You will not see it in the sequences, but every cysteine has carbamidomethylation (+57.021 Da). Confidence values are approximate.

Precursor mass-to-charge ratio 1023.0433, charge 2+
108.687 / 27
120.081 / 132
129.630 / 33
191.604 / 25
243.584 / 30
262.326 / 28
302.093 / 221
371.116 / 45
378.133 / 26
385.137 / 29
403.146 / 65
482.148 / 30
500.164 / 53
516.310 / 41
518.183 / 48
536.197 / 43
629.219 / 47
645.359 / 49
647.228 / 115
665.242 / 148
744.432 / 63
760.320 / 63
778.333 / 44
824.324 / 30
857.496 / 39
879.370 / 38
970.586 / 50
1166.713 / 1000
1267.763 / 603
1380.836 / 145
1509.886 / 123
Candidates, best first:
1. FDDGTEITPVLLVENGVVK (confidence 99%)
Mods: none; Molecular formula: C92H149N21O31; Mass error: -0.4 ppm; Matched intensity: 83%; Organism: Liquorilactobacillus hordei; Neutral mass: 2044.072 Da; Order taken from the database: F1-D3, G4-T5, P9-V10, N15-K19
Peaks accounted for: 516.310 y5 | 645.359 y6 +E | 744.432 y7 +V | 857.496 y8 +L | 970.586 y9 +L | 1166.713 y11 +PV | 1267.763 y12 +T | 1380.836 y13 +I | 1509.886 y14 +E | 378.133 b3 +FDD | 536.197 b5 +GT | 665.242 b6 +E | 778.333 b7 +I | 879.370 b8 +T | 518.183 b5-H2O | 647.228 b6-H2O | 760.320 b7-H2O | 403.146 int DGTE | 120.081 Imm-F

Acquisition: Recorded for this sample: organism: Liquorilactobacillus hordei; strain: TMW 1.1822; material: whole culture cells; treatment: none (single culture); time: 10 hour; medium: water kefir medium. Protein cleavage by trypsin. Precursors were fragmented using HCD; instrument: Q Exactive HF.